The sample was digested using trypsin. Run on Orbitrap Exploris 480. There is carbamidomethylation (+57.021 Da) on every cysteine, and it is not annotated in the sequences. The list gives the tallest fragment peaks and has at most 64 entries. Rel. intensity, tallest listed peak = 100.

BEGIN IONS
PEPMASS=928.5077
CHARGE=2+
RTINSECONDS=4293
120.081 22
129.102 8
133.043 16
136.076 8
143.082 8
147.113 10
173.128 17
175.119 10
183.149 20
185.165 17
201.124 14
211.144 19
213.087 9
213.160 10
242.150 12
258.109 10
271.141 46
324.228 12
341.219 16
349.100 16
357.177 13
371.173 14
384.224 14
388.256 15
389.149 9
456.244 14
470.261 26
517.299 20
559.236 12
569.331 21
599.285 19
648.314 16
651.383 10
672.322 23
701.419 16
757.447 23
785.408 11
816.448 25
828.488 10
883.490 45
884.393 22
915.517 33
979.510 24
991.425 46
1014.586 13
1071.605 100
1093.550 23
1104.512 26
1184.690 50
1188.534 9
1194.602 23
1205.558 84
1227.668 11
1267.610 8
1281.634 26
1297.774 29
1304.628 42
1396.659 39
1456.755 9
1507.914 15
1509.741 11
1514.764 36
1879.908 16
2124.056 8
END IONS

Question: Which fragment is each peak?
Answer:
129.102 → y1-H2O+
133.043 → immonium C(cam)
147.113 → y1+
324.228 → internal-PIL
349.100 → b3+
357.177 → internal-SAPT
371.173 → internal-CPI
559.236 → b5+
672.322 → b6+
757.447 → y7+
785.408 → b7+
828.488 → y8+
915.517 → y9+
1014.586 → y10+
1071.605 → y11+
1184.690 → y12+
1297.774 → y13+
1507.914 → y15+

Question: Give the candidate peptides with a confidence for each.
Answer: {"MGCPILIGVSAPTDLALK": "99%"}
Likely also present: AAQIPAVGCSPTNPLVTLNNDYYFR (3+), giving b2+ 143.082, y1+ 175.119, b3+ 271.141, b4+ 384.224, y4+ 648.314, b7+ 651.383, y7+ 991.425, y8+ 1104.512, y9+ 1205.558, b13+ 1267.610, y10+ 1304.628, y12+ 1514.764